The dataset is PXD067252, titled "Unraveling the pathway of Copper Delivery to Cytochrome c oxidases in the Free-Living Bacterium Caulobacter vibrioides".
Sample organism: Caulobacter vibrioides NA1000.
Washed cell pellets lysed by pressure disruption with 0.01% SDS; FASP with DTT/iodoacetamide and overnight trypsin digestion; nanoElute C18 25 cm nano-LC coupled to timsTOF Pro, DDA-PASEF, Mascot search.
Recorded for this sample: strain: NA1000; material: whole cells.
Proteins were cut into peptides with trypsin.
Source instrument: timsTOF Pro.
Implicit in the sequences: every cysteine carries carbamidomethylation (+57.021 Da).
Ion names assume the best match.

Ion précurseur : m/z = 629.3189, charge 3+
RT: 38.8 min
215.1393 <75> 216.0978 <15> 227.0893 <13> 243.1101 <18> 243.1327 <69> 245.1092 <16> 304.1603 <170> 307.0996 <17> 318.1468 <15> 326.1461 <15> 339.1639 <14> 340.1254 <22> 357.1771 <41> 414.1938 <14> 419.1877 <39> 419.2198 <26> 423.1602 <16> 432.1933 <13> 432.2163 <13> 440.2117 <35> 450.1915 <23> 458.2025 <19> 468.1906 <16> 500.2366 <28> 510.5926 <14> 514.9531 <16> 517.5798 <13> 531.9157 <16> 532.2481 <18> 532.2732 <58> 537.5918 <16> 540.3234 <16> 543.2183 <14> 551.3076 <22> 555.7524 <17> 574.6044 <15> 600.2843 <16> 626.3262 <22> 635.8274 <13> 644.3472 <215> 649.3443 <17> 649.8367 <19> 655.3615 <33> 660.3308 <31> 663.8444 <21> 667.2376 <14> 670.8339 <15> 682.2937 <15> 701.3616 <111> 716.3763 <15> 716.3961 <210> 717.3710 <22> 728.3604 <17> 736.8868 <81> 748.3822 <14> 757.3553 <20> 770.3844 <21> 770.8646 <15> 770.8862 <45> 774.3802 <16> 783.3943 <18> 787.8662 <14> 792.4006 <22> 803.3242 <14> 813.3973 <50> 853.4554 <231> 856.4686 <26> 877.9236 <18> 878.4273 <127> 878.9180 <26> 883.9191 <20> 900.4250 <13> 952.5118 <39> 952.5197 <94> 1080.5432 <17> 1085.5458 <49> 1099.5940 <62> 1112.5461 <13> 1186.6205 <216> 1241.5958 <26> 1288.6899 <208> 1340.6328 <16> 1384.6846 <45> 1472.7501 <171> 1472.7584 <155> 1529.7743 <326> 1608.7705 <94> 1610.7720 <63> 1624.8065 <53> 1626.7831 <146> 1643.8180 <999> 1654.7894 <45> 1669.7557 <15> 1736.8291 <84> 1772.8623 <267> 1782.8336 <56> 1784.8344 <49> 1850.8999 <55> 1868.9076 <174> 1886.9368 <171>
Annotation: y2 +ER = 304.1603 | y3 +D = 419.1877 | y4 +L = 532.2732 | y6 +AL = 716.3961 | y7 +H = 853.4554 | y8 +V = 952.5197 | y9 +F = 1099.5940 | y10 +S = 1186.6205 | y11 2+ +T = 644.3472 | y12 2+ +N = 701.3616 | y13 +A = 1472.7501 | y13 2+ = 736.8868 | y14 +G = 1529.7743 | y14 3+ = 510.5926 | y15 +N = 1643.8180 | y16 +E = 1772.8623 | b2 +LE = 243.1327 | b3 +N = 357.1771 | b4 +G = 414.1938 | b12 = 1241.5958 | y11-NH3 2+ = 635.8274 | y12-NH3 = 1384.6846 | y13-NH3 2+ = 728.3604 | y15-NH3 = 1626.7831 | y15-H2O 2+ = 813.3973 | y16-H2O 2+ = 877.9236 | y16-NH3 2+ = 878.4273 | b3-H2O = 339.1639 | b15-NH3 2+ = 783.3943 | a2 = 215.1393 | internal NT = 216.0978 | internal NGA = 243.1101
Interpretation: LENGANTSFVHALLDER, probability 0.99
Modified residues: none
Chemical formula: C81H128N24O28
Calculated mass: 1884.9330 Da
Precursor error: +1.0 ppm
Matched intensity: 63%
Backbone bonds with an ion: 15 of 16
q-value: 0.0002
Measured neutral mass: 1884.935 Da
Specificity: one end was not made by the enzyme
Stretches of unproven order: E16-R17